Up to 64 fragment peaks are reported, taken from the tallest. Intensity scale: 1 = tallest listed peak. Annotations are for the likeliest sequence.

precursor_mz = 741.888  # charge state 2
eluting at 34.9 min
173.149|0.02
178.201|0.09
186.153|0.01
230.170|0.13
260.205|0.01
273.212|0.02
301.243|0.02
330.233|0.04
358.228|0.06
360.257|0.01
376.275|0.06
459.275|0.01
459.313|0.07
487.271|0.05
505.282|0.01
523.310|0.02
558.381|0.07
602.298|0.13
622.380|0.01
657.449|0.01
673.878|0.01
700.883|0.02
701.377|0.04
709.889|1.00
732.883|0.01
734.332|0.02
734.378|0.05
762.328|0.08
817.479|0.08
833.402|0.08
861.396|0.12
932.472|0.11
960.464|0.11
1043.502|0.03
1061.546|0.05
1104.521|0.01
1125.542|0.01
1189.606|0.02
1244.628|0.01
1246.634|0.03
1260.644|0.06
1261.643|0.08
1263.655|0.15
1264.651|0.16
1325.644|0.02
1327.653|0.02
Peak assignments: 376.275 [y1], 523.310 [y2], 622.380 [y3], 1125.542 [y7], 358.228 [b1], 487.271 [b2], 602.298 [b3], 762.328 [b4], 861.396 [b5], 960.464 [b6], 459.313 [y2-CH4SO], 558.381 [y3-CH4SO], 657.449 [y4-CH4SO], 817.479 [y5-CH4SO], 1061.546 [y7-CH4SO], 1043.502 [b7-CH4SO], 330.233 [a1], 459.275 [a2], 734.332 [a4], 833.402 [a5], 932.472 [a6], 709.889 [precursor-CH4SO^2], 732.883 [precursor-H2O^2], 230.170 [tag ion]
Candidate peptides: {"[+229.1629]-QEDC[+57.0215]VVM[+15.9949]K[+229.1629]": "99%"}
Monoisotopic mass: 1481.7624 Da
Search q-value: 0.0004
Protein match: Macrophage mannose receptor 1 (Mrc1, Q61830)
Position in protein: 460-467
Observed mass: 1481.761 Da
Order not shown by the fragments: none

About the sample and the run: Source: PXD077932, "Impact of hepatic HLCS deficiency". The sample was prepared from Mus musculus. Sample conditions: run type: fraction series; material: liver; genotype: Hlcs floxed; time: 24 h fasted; tmt mix: eGFP-injected control and iCre-injected Hlcs liver knockout; fraction: 20. Peptides were generated by digestion with trypsin. The mass spectrometer used was Orbitrap Fusion Lumos, with HCD as the fragmentation method.